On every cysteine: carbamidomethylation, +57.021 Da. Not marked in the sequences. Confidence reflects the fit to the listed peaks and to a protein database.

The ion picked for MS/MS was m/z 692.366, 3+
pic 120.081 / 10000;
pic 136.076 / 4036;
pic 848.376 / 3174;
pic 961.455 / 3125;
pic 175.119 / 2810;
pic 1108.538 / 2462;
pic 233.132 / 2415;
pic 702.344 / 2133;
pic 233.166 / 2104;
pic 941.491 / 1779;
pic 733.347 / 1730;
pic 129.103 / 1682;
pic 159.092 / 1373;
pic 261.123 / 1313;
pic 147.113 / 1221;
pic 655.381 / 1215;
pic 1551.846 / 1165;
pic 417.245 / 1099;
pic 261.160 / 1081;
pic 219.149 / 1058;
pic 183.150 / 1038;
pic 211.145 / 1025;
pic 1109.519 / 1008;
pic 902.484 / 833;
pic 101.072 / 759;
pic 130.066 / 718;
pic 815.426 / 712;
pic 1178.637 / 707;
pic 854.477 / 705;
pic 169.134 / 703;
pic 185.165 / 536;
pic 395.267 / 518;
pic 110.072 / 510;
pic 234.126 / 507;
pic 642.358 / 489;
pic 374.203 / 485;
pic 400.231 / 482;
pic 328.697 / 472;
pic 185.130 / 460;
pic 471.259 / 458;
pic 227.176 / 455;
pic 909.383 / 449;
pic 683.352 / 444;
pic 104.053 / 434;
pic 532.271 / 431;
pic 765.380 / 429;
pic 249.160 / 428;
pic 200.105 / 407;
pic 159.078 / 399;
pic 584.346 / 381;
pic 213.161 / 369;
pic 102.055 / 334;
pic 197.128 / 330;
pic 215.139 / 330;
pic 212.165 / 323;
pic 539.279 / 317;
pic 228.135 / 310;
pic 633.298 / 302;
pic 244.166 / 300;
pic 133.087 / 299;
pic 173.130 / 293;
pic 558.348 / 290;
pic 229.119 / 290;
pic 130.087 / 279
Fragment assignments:
175.119: y1 +R
417.245: y3 +LE
532.271: y4 +D
733.347: y6 +NS
848.376: y7 +D
961.455: y8 +L
1108.538: y9 +F
261.123: b2 +M[Oxidation]L
471.259: b4 +PL
584.346: b5 +I
655.381: b6 +A
854.477: b8 +AQ
702.344: y12-NH3++
197.128: b2-CH4SO
233.132: a2
183.150: int(LP-CO)
185.130: int(IA)
211.145: int(LP)
227.176: int(LI)
229.119: int(LD)
233.166: int(IF-CO)
261.160: int(IF)
395.267: int(PLIA)
101.072: Imm-Q
102.055: Imm-E
104.053: Imm-M
120.081: Imm-F
Best candidate: M[Oxidation]LPLIAAQIFLDNSDLER - 0.99
PTMs: oxidation on M1
Chemical formula: C92H151N23O29S
Explained intensity: 62%
Backbone bonds with an ion: 12 of 17
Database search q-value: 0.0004
Species: Trypanosoma brucei
Order not fixed by the main ion series: M1-L2, P3-L4, A7-Q8, N13-S14, L16-E17

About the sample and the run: Sample: Trypanosoma brucei. Sample details: material: cells; time: bloodstream form. Peptides were generated by digestion with trypsin. Data acquired on Q Exactive. Fragment peaks have been charge-reduced to 1+ wherever their charge could be determined.